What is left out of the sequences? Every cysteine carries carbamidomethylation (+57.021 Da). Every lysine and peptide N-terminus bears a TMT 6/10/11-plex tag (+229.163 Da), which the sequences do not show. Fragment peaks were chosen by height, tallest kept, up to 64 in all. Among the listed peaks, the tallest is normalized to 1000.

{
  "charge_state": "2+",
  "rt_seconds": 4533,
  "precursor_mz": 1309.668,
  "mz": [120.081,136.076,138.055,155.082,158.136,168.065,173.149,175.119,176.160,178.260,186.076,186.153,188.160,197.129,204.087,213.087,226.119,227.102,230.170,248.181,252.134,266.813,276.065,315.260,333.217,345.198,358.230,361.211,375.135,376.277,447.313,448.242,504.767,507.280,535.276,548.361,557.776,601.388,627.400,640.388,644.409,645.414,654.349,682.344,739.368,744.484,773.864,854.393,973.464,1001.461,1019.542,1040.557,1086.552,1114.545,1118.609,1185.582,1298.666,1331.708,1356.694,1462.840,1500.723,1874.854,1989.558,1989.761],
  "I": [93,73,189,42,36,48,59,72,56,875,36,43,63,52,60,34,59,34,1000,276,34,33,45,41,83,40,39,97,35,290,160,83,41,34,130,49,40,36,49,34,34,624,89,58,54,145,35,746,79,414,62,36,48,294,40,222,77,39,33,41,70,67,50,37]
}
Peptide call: MSSFGDFIALSDVCDVPTAK, probability 99%
Mods: only the fixed ones
Calculated mass: 2617.3174 Da
Explained intensity: 66%
Backbone bonds with an ion: 17 of 19
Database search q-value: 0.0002
From protein: Bifunctional purine biosynthesis protein ATIC (Atic, G3I1V4)
Residues: 312-331
Order not fixed by the main ion series: S11-D12, C14-D15
What each peak is:
| m/z | ion |
|---|---|
| 230.170 | intact tag |
| 854.393 | b(6) |
| 645.414 | y(4) |
| 1001.461 | b(7) |
| 1114.545 | b(8) |
| 376.277 | y(1) |
| 1185.582 | b(9) |
| 447.313 | y(2) |
| 744.484 | y(5) |
| 535.276 | b(3) |
| 361.211 | b(1) |
| 120.081 | imm. F |
| 654.349 | a(4) |
| 333.217 | a(1) |
| 448.242 | b(2) |
| 973.464 | a(7) |
| 1298.666 | b(10) |
| 1500.723 | b(12) |
| 1874.854 | b(15) |
| 1019.542 | y(7) |
| 682.344 | b(4) |
| 739.368 | b(5) |
| 197.129 | internal-VP |
| 548.361 | y(3) |
| 627.400 | y(4)-18 |
| 1086.552 | a(8) |
| 276.065 | internal-CD |
| 1118.609 | y(8) |
| 375.135 | internal-DVC |
| 507.280 | a(3) |

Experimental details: The biological source of the sample is Cricetulus griseus. Conditions of this sample: tmt channels: CHO-K1-IgG cells, CHL-YN-IgG cells, lung tissue (triplicates); fraction: 12. The protease used was trypsin. Peptides were fragmented with HCD and the spectra were recorded on Orbitrap Fusion Lumos.